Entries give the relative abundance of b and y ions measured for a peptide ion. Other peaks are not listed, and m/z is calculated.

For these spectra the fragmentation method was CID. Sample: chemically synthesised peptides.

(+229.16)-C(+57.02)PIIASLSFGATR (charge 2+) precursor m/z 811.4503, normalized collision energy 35
<peaks>
(376.208 30) y7++;
(390.201 450) b1;
(404.225 10) y4;
(487.254 20) b2;
(551.294 30) y5;
(600.338 150) b3;
(616.854 10) y12++;
(638.326 60) y6;
(713.422 160) b4;
(751.410 50) y7;
(784.459 160) b5;
(838.442 100) y8;
(871.491 50) b6;
(909.479 210) y9;
(984.575 50) b7;
(1022.563 130) y10;
(1071.607 50) b8;
(1135.647 30) y11;
(1218.675 10) b9;
(1232.700 1000) y12;
(1275.697 20) b10;
(1346.734 30) b11;
(1447.782 50) b12
</peaks>

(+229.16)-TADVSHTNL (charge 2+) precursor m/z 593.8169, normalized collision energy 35
<peaks>
(246.145 10) y2;
(331.218 10) b1;
(347.193 50) y3;
(402.255 10) b2;
(420.724 200) b6++;
(471.248 780) b7++;
(484.251 80) y4;
(517.282 320) b3;
(528.270 1000) b8++;
(571.283 380) y5;
(616.350 90) b4;
(670.352 130) y6;
(703.382 170) b5;
(840.441 170) b6;
(941.489 30) b7
</peaks>

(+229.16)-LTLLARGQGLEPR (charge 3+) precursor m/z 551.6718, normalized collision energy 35
<peaks>
(175.119 20) y1;
(272.172 230) y2;
(343.254 10) b1;
(449.308 20) b6++;
(557.386 10) b3;
(570.359 20) b9++;
(571.320 10) y5;
(626.901 40) b10++;
(655.881 20) y12++;
(670.470 20) b4;
(691.422 1000) b11++;
(739.948 10) b12++;
(741.507 10) b5;
(756.400 20) y7
</peaks>

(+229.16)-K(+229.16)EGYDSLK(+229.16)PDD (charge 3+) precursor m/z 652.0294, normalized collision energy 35
<peaks>
(346.124 61) y3;
(358.739 91) b2++;
(387.250 30) b3++;
(468.781 61) b4++;
(526.295 1000) b5++;
(569.811 91) b6++;
(626.353 106) b7++;
(703.382 76) y4;
(804.982 318) b8++;
(816.466 30) y5;
(903.498 273) y6;
(1018.525 30) y7;
(1051.582 45) b5;
(1238.610 15) y9
</peaks>

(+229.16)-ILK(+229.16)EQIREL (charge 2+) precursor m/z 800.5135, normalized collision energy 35
<peaks>
(343.254 374) b1;
(394.219 11) y6++;
(417.246 209) y3;
(456.338 198) b2;
(471.823 187) b4++;
(530.330 165) y4;
(535.852 593) b5++;
(572.848 154) y7++;
(592.394 264) b6++;
(629.390 341) y8++;
(658.388 780) y5;
(670.445 1000) b7++;
(734.966 923) b8++;
(787.431 264) y6;
(813.596 352) b3;
(942.639 868) b4;
(1070.697 297) b5;
(1144.689 450) y7;
(1183.781 253) b6;
(1257.773 769) y8
</peaks>

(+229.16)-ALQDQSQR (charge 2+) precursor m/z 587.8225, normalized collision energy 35
<peaks>
(175.119 60) y1;
(301.207 110) b1;
(390.210 20) y3;
(414.291 120) b2;
(437.723 20) y7++;
(518.268 870) y4;
(542.350 180) b3;
(633.295 30) y5;
(657.377 1000) b4;
(761.354 70) y6;
(785.435 70) b5;
(872.468 70) b6;
(874.438 100) y7;
(1000.526 120) b7
</peaks>

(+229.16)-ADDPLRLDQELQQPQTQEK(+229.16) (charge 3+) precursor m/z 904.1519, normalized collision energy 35
<peaks>
(301.207 10) b1;
(376.276 70) y1;
(416.234 110) b2;
(480.272 40) y6++;
(505.318 40) y2;
(531.261 490) b3;
(563.309 160) b8++;
(627.338 20) b9++;
(633.377 30) y3;
(691.859 70) b10++;
(734.425 80) y4;
(741.398 10) b5;
(748.401 50) b11++;
(812.431 110) b12++;
(850.936 150) y12++;
(862.483 80) y5;
(876.460 350) b13++;
(959.536 340) y6;
(989.016 50) b15++;
(1039.539 10) b16++;
(1087.594 30) y7;
(1090.597 1000) y16++;
(1103.569 30) b17++;
(1125.610 40) b8;
(1148.111 140) y17++;
(1168.090 50) b18++;
(1205.624 20) y18++;
(1215.653 20) y8;
(1328.737 30) y9;
(1382.711 20) b10;
(1495.795 20) b11;
(1585.838 80) y11;
(1623.854 20) b12;
(1751.913 40) b13
</peaks>

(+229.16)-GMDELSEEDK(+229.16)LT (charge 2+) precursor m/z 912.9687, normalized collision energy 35
<peaks>
(287.192 30) b1;
(418.232 50) b2;
(533.259 580) b3;
(590.407 560) y3;
(662.302 210) b4;
(705.434 110) y4;
(775.386 160) b5;
(796.898 720) b10++;
(834.477 180) y5;
(853.440 1000) b11++;
(862.418 200) b6;
(963.520 80) y6;
(991.460 120) b7;
(1050.552 170) y7;
(1120.503 120) b8;
(1163.636 160) y8;
(1235.530 790) b9;
(1292.678 410) y9;
(1407.705 60) y10;
(1538.746 20) y11
</peaks>

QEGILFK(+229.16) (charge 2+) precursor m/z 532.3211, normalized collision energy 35
<peaks>
(258.108 60) b2;
(315.130 60) b3;
(375.260 15) y4++;
(376.276 791) y1;
(428.214 313) b4;
(468.292 30) y6++;
(541.298 90) b5;
(636.428 1000) y3;
(688.366 119) b6;
(749.512 30) y4;
(806.534 149) y5
</peaks>

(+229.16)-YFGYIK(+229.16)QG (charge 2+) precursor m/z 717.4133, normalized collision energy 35
<peaks>
(393.234 560) b1;
(419.255 10) y5++;
(521.300 850) y7++;
(540.302 370) b2;
(561.356 510) y3;
(597.323 230) b3;
(615.868 1000) b6++;
(674.440 350) y4;
(679.897 480) b7++;
(760.387 340) b4;
(837.503 170) y5;
(873.471 280) b5;
(894.525 600) y6;
(1041.593 850) y7;
(1230.729 10) b6
</peaks>

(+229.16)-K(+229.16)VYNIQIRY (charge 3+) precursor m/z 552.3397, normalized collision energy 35
<peaks>
(294.218 188) b1++;
(343.752 188) b2++;
(425.284 188) b3++;
(482.305 750) b4++;
(538.847 375) b5++;
(579.325 125) y4;
(602.876 1000) b6++;
(659.418 375) b7++;
(692.409 125) y5;
(806.452 188) y6;
(969.515 125) y7;
(1068.584 62) y8
</peaks>

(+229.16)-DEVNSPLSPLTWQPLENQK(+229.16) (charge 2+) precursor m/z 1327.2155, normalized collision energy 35
<peaks>
(376.276 20) y1;
(474.240 110) b2;
(504.334 30) y2;
(573.308 110) b3;
(618.377 160) y3;
(686.875 10) y9++;
(687.351 210) b4;
(747.420 110) y4;
(774.383 350) b5;
(860.504 30) y5;
(871.436 50) b6;
(940.528 90) y14++;
(957.557 1000) y6;
(984.044 20) y15++;
(984.520 300) b7;
(1071.552 450) b8;
(1085.615 180) y7;
(1168.605 20) b9;
(1271.695 230) y8;
(1281.689 180) b10;
(1372.742 220) y9;
(1382.736 100) b11;
(1485.826 40) y10;
(1568.816 90) b12;
(1582.879 650) y11;
(1669.911 250) y12;
(1696.874 340) b13;
(1782.995 20) y13;
(1880.048 250) y14;
(1907.011 20) b15;
(1967.080 70) y15
</peaks>

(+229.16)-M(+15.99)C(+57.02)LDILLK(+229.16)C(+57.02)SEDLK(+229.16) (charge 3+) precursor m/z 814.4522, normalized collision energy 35
<peaks>
(489.360 800) y2;
(669.379 200) y7++;
(765.347 600) b4;
(782.463 400) y9++;
(839.005 1000) y10++;
(976.998 1000) b12++;
(1033.076 200) y13++
</peaks>